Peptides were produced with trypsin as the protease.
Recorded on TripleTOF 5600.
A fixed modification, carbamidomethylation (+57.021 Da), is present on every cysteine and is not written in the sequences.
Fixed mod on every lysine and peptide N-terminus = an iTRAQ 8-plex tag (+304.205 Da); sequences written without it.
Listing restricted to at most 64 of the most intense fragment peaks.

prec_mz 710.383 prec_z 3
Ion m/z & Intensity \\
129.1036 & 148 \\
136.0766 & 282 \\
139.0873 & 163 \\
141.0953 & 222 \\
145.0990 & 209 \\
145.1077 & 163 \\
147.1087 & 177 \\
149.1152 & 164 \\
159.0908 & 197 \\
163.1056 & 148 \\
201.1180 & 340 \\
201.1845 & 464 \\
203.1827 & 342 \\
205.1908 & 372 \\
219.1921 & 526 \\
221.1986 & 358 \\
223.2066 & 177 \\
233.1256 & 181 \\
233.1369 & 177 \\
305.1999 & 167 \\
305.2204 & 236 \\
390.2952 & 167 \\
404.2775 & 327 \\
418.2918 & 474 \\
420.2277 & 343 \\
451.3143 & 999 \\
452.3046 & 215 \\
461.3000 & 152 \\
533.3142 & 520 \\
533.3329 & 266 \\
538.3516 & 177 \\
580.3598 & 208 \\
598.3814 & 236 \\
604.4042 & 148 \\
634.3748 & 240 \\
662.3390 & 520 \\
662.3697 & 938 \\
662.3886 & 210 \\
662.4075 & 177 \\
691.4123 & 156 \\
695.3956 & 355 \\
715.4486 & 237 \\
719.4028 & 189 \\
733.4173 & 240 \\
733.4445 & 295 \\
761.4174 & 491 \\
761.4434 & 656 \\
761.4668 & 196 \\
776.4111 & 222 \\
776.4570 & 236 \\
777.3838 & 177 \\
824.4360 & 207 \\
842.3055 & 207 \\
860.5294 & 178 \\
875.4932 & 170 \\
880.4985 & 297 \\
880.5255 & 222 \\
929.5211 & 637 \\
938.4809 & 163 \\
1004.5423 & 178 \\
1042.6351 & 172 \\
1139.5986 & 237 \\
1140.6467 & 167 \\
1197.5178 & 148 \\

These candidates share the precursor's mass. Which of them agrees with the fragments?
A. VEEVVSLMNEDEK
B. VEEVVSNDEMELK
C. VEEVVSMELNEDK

It is A, VEEVVSLMNEDEK.

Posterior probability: 99%
Peaks accounted for: 451.3143 y1 +K | 580.3598 y2 +E | 695.3956 y3 +D | 824.4360 y4 +E | 938.4809 y5 +N | 404.2775 b1 +V | 533.3329 b2 +E | 662.3697 b3 +E | 761.4434 b4 +V | 929.5211 b6-H2O | 1042.6351 b7-H2O | 634.3748 a3 | 733.4445 a4